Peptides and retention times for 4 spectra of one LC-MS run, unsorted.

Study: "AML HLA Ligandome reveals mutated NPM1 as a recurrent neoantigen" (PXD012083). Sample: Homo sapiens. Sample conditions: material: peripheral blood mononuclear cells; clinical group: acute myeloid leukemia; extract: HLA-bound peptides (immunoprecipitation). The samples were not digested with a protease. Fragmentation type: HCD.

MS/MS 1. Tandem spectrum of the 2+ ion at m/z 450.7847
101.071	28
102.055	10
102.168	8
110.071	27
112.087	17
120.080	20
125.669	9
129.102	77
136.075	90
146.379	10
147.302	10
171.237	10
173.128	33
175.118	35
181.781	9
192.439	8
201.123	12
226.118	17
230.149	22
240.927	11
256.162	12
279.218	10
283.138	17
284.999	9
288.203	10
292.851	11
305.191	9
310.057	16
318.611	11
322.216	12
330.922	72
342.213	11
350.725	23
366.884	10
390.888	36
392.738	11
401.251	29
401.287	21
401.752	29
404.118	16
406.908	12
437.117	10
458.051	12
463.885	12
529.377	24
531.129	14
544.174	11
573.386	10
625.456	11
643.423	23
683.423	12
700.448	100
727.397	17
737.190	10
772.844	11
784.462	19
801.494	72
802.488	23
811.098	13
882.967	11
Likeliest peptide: VTGNKILR
Confidence in the match: 99%
Ion assignments:
| m/z | ion |
|---|---|
| 700.448 | y6 |
| 801.494 | y7 |
| 175.118 | y1 |
| 173.128 | a2 |
| 401.752 | y7^2+ isotope |
| 401.251 | y7^2+ |
| 529.377 | y4 |
| 350.725 | y6^2+ |
| 643.423 | y5 |
| 230.149 | a3 |
| 401.287 | y3 |
| 784.462 | y7-NH3 |
| 112.087 | immonium R-NH3 |
| 322.216 | y5^2+ |
| 201.123 | b2 |
| 683.423 | y6-NH3 |
| 342.213 | y6-NH3^2+ |
| 392.738 | y7-NH3^2+ |
| 288.203 | y2 |
Elution time: 31.5 minutes

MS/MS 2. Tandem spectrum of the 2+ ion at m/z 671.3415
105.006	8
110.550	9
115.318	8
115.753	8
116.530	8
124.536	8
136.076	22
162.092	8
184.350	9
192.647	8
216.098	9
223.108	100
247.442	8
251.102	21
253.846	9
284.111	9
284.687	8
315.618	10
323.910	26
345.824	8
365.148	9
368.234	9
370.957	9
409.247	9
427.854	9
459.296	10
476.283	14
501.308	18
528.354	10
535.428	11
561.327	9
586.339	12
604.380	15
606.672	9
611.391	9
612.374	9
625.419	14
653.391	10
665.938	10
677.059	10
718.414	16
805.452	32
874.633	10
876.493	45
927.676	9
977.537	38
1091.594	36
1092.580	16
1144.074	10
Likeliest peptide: SYNTASNKTRLS
Confidence in the match: 99%
Ion assignments:
| m/z | ion |
|---|---|
| 223.108 | a2 |
| 876.493 | y8 |
| 977.537 | y9 |
| 1091.594 | y10 |
| 805.452 | y7 |
| 136.076 | immonium Y |
| 251.102 | b2 |
| 718.414 | y6 |
| 604.380 | y5 |
| 476.283 | y4 |
| 216.098 | int. NT |
| 365.148 | b3 |
Elution time: 35.1 minutes

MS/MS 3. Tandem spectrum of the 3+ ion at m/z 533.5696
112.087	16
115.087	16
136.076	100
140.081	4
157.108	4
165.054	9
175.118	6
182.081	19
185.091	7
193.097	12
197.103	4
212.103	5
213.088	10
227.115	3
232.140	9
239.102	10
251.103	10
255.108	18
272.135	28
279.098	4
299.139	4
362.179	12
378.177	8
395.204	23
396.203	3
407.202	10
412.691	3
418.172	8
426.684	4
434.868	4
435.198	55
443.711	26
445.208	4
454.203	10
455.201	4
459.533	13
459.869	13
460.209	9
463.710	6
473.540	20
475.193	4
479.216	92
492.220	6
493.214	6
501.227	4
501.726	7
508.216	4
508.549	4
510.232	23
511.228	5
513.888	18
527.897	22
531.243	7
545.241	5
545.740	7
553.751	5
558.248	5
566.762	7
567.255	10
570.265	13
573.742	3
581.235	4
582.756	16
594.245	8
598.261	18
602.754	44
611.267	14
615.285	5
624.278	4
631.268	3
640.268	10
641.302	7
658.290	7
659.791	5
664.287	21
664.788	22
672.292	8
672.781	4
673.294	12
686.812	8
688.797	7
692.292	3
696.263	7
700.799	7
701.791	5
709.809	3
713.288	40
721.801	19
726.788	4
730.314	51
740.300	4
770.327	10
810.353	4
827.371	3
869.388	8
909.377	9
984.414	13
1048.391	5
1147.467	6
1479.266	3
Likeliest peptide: RDYYDRGYDRGY
Confidence in the match: 99%
Ion assignments:
| m/z | ion |
|---|---|
| 136.076 | immonium Y |
| 435.198 | b3 |
| 730.314 | y6 |
| 602.754 | b9^2+ |
| 713.288 | b5 |
| 272.135 | b2 |
| 443.711 | y7^2+ |
| 395.204 | y3 |
| 510.232 | y4 |
| 527.897 | parent-NH3^3+ |
| 664.788 | y10^2+ isotope |
| 664.287 | y10^2+ |
| 721.801 | y11^2+ |
| 182.081 | y1 |
| 598.261 | b4 |
| 255.108 | b2-NH3 |
| 582.756 | y9^2+ |
| 112.087 | immonium R-NH3 |
| 570.265 | a4 |
| 984.414 | y8-NH3 |
| 673.294 | y5 |
| 239.102 | y2 |
| 407.202 | a3 |
| 251.103 | int. DY-CO |
| 909.377 | b7-NH3 |
| 672.292 | b10-NH3^2+ |
| 378.177 | y3-NH3 |
| 418.172 | b3-NH3 |
| 869.388 | b6 |
| 594.245 | b9-NH3^2+ |
| 696.263 | b5-NH3 |
| 700.799 | b11-NH3^2+ |
| 492.220 | y4-H2O |
| 463.710 | b7^2+ |
| 545.241 | b8^2+ |
| 455.201 | b7-NH3^2+ |
| 581.235 | b4-NH3 |
| 501.227 | y8^2+ |
| 279.098 | int. DY |
| 426.684 | b6-NH3^2+ |
Elution time: 65.6 minutes

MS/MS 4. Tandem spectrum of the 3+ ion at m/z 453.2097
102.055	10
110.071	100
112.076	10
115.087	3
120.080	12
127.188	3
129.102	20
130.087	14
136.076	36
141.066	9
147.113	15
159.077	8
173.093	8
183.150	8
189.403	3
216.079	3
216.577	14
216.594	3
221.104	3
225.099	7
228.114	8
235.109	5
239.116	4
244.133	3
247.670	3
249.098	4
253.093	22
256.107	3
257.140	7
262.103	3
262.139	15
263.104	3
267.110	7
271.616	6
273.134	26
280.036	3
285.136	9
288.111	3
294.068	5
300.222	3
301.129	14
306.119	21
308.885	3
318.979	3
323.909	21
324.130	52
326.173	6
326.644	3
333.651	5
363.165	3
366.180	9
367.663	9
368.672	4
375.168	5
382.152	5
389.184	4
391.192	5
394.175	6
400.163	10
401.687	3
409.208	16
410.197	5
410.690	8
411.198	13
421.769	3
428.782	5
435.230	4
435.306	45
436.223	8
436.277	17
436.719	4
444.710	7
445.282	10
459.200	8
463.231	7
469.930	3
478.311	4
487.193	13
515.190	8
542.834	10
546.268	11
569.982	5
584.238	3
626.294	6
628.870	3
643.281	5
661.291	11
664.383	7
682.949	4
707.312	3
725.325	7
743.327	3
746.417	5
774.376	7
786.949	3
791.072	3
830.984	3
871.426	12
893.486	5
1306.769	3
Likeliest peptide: GEHYPLDHFDK
Confidence in the match: 99%
Ion assignments:
| m/z | ion |
|---|---|
| 110.071 | immonium H |
| 324.130 | b3 |
| 136.076 | immonium Y |
| 306.119 | b3-H2O |
| 129.102 | y1-H2O |
| 409.208 | y3 |
| 262.139 | y2 |
| 147.113 | y1 |
| 130.087 | y1-NH3 |
| 487.193 | b4 |
| 871.426 | y7 |
| 120.080 | immonium F |
| 546.268 | y4 |
| 661.291 | y5 |
| 400.163 | int. DHF |
| 102.055 | immonium E |
| 515.190 | int. DHFD |
| 436.223 | y7^2+ |
| 459.200 | a4 |
| 159.077 | a2 |
| 774.376 | y6 |
| 463.231 | int. PLDH |
| 725.325 | int. PLDHFD |
| 326.173 | int. PLD |
| 643.281 | y5-H2O |
| 391.192 | y9^3+ |
Elution time: 70.5 minutes